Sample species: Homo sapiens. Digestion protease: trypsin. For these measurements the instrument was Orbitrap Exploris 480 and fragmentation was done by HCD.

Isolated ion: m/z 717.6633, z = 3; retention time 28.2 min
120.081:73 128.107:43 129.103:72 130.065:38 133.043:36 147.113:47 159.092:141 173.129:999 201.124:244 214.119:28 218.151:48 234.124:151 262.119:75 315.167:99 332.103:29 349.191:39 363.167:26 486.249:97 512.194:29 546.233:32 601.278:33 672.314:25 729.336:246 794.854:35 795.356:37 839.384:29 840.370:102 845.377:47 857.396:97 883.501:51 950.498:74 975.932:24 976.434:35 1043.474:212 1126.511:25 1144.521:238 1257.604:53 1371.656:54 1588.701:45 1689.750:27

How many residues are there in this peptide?
A total of 19 residues.

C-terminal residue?
Lysine, i.e. K.

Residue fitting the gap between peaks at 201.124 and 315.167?
For a gap of 114.043, the match is asparagine (N), with residue mass 114.043.

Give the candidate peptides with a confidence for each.
TVNFTGC[+57.0215]NLTWQGADHMAK - almost certain

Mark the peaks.
120.08 (imm F), 129.10 (y1-H2O), 133.04 (imm C(cam)), 147.11 (y1), 159.09 (imm W), 173.13 (a2), 201.12 (b2), 214.12 (internal VN), 218.15 (y2), 234.12 (internal NF-CO), 262.12 (internal NF), 315.17 (b3), 332.10 (internal GC[+57.0215]N), 349.19 (y3), 363.17 (internal NFT), 486.25 (y4), 601.28 (y5), 672.31 (y6), 729.34 (y7), 794.85 (y14++), 795.36 (y14++ 13C), 839.38 (y8-H2O), 840.37 (y8-NH3), 845.38 (y15++), 857.40 (y8), 975.93 (y17++), 976.43 (y17++ 13C), 1043.47 (y9), 1126.51 (y10-H2O), 1144.52 (y10), 1257.60 (y11), 1371.66 (y12), 1588.70 (y14), 1689.75 (y15)

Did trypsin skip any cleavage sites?
No site was missed.